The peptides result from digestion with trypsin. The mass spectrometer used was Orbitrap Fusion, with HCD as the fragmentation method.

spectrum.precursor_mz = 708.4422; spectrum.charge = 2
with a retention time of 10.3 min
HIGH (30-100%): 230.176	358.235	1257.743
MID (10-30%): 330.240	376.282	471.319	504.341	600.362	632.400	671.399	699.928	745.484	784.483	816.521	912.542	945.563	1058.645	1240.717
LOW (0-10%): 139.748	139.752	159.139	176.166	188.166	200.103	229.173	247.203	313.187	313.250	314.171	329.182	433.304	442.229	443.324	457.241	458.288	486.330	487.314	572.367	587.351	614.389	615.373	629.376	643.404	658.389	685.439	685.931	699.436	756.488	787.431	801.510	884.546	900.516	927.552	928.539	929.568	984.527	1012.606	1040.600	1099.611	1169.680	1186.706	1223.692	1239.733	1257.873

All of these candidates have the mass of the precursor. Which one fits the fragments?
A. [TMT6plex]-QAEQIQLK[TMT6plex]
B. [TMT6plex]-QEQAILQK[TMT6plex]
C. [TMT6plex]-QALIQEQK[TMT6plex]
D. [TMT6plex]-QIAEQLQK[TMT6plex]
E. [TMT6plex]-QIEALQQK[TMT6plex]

Option E, [TMT6plex]-QIEALQQK[TMT6plex]. b and y ions matched: 4 for A, 6 for B, 6 for C, 10 for D and 14 for E.

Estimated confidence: high, 99%
Marked peaks: {"y1": 376.282, "y2": 504.341, "y3": 632.400, "y4": 745.484, "y5": 816.521, "y6": 945.563, "y7": 1058.645, "b1": 358.235, "b2": 471.319, "b3": 600.362, "b4": 671.399, "b5": 784.483, "b6": 912.542, "b7": 1040.600, "y2-H2O": 486.330, "y2-NH3": 487.314, "y3-H2O": 614.389, "y3-NH3": 615.373, "y6-H2O": 927.552, "y6-NH3": 928.539, "a1": 330.240, "a2": 443.324, "a3": 572.367, "a4": 643.404, "a5": 756.488, "a6": 884.546, "a7": 1012.606, "precursor-H2O++": 699.436, "precursor-NH3++": 699.928}